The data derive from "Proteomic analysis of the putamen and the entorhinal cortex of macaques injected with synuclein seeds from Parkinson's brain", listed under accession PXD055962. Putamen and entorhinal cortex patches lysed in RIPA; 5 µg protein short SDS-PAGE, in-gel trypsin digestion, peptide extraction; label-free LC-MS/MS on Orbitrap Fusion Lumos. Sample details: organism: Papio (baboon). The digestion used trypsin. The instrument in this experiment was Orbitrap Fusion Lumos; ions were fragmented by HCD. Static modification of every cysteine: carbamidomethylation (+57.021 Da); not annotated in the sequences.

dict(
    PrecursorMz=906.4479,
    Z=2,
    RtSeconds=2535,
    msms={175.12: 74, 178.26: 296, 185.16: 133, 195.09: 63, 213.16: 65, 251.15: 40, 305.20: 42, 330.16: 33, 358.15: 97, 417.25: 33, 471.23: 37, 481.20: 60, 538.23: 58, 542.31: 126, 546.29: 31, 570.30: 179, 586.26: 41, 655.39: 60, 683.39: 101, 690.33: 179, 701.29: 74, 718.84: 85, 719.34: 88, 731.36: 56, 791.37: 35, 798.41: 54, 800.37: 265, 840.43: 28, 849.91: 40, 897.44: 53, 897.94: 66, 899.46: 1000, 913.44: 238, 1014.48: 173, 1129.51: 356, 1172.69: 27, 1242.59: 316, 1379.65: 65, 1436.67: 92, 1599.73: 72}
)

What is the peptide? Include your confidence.
IVYGHLDDPAGQEIER 99%

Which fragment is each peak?
899.46: y8+, 1129.51: y10+, 1242.59: y11+, 800.37: y14++, 913.44: b8+, 570.30: b5+, 690.33: y12++, 1014.48: y9+, 185.16: a2+, 542.31: a5+, 683.39: b6+, 358.15: internal YGH, 1436.67: y13+, 719.34: y13++ iso1, 718.84: y13++, 175.12: y1+, 1599.73: y14+, 897.94: prec-NH3++, 213.16: b2+, 1379.65: y12+, 195.09: internal GH, 481.20: internal HLDD, 655.39: a6+, 731.36: y6+, 798.41: b7+, 897.44: prec-H2O++, 849.91: y15++, 251.15: internal HL, 471.23: internal YGHL, 791.37: y14-H2O++, 417.25: y3+, 546.29: y4+

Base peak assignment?
m/z 899.46 corresponds to y8+, i.e. the last 8 residues (PAGQEIER), charge 1+.

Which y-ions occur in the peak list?
y1, y3, y4, y6, y8, y9, y10, y11, y12, y13, y14 and y15.